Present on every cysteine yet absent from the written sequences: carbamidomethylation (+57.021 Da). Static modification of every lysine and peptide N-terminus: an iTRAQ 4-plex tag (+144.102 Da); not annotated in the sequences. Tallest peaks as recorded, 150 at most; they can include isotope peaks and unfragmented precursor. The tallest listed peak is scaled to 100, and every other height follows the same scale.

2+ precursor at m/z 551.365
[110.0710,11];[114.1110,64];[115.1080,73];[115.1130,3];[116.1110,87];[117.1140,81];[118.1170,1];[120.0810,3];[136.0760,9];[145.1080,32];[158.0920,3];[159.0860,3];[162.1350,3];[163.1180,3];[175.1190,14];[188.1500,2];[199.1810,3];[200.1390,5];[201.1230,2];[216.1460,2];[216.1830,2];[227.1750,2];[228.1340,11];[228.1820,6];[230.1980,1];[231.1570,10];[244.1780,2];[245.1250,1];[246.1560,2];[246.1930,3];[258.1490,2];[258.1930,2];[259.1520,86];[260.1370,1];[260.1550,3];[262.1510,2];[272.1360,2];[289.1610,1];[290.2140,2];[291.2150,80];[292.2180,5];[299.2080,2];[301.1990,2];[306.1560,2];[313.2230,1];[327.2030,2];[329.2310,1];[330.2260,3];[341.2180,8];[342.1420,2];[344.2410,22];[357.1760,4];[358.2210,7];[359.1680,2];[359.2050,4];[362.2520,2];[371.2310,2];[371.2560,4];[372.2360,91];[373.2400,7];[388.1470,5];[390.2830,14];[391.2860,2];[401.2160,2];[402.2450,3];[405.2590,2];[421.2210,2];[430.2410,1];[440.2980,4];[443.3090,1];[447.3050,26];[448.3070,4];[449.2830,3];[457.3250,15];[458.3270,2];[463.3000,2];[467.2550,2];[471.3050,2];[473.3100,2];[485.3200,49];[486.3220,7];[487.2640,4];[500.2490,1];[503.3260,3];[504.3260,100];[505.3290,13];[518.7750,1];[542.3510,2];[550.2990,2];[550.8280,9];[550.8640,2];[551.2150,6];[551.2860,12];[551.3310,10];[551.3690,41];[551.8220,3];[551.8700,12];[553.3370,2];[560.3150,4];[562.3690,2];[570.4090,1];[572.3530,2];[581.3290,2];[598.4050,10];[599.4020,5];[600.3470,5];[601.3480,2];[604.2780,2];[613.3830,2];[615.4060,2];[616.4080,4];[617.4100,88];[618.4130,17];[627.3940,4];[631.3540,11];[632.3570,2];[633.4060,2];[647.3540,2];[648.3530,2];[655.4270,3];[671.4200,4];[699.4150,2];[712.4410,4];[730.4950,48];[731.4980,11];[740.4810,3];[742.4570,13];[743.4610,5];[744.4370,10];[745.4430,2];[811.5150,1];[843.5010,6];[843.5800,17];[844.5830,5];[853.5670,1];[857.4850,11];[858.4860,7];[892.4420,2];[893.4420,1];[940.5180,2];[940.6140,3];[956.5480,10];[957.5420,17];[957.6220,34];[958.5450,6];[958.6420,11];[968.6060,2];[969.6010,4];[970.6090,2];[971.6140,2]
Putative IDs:
- NIILGGVK	99%
Intensity explained: 73% | Bonds covered: 7 of 7 | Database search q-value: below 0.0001 | Order taken from the database: none
Matched peaks: 291.2150 (y1); 390.2830 (y2); 447.3050 (y3); 504.3260 (y4); 617.4100 (y5); 730.4950 (y6); 843.5800 (y7); 259.1520 (b1); 372.2360 (b2); 485.3200 (b3); 598.4050 (b4); 655.4270 (b5); 712.4410 (b6); 811.5150 (b7); 231.1570 (a1); 344.2410 (a2); 457.3250 (a3); 570.4090 (a4); 551.3690 (precursor++); 199.1810 (internal II-CO); 227.1750 (internal II); 228.1340 (internal LGG); 327.2030 (internal LGGV); 341.2180 (internal ILGG); 145.1080 (whole tag); 114.1110 (reporter ion); 115.1080 (reporter ion); 115.1130 (reporter ion); 116.1110 (reporter ion); 117.1140 (reporter ion); 118.1170 (reporter ion isotope); 260.1550 (b1 isotope); 292.2180 (y1 isotope); 373.2400 (b2 isotope); 391.2860 (y2 isotope); 448.3070 (y3 isotope); 458.3270 (a3 isotope); 486.3220 (b3 isotope); 505.3290 (y4 isotope); 551.8700 (precursor++ isotope); 618.4130 (y5 isotope); 731.4980 (y6 isotope); 844.5830 (y7 isotope)

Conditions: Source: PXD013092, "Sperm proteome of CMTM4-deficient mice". Sample source (organism): Mus musculus. The enzyme used for digestion was trypsin. The peptides were measured on Q Exactive.